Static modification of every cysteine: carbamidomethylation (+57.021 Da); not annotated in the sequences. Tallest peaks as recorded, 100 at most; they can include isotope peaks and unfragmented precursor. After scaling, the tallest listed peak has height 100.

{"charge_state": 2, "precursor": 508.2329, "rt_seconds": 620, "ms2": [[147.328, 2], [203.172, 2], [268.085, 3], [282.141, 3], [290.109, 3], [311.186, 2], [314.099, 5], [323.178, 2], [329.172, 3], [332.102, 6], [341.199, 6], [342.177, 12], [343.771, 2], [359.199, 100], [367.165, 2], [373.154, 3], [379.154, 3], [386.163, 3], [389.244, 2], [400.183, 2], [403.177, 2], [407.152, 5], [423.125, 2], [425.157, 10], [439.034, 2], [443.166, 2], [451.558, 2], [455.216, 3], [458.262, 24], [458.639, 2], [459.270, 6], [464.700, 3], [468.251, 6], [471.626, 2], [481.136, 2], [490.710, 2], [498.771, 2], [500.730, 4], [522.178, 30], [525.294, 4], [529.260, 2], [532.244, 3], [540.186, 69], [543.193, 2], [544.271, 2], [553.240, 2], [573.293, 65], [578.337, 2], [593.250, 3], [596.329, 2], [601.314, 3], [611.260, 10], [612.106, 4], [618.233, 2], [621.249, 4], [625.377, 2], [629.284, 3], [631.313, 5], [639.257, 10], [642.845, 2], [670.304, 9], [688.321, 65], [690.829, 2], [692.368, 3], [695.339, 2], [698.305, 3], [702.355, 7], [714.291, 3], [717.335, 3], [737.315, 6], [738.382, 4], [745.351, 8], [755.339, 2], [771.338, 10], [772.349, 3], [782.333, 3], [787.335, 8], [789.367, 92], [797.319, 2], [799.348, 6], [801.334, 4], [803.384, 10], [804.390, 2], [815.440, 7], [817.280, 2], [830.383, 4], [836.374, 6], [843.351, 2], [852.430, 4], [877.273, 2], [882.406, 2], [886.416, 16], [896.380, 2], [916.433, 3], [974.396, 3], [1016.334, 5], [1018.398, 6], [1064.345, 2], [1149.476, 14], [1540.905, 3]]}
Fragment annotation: 342.177 y3-NH3 | 359.199 y3 | 425.157 b4-H2O | 443.166 b4 | 458.262 y4 | 459.270 y4 isotope | 540.186 b5-H2O | 573.293 y5 | 639.257 b6-H2O | 670.304 y6-H2O | 688.321 y6 | 789.367 y7 | 886.416 y8
Peptide: EPTDDVPSR (secure)
Elemental formula: C41H66N12O18
Calculated monoisotopic mass: 1014.4618 Da
Bonds covered: 6 of 8
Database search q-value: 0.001
Taxon: Periconia digitata
Precursor neutral mass: 1014.451 Da

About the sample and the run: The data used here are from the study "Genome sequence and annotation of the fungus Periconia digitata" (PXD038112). The sample was prepared from Periconia digitata. Cleavage enzyme: trypsin. Spectra were acquired on timsTOF Pro.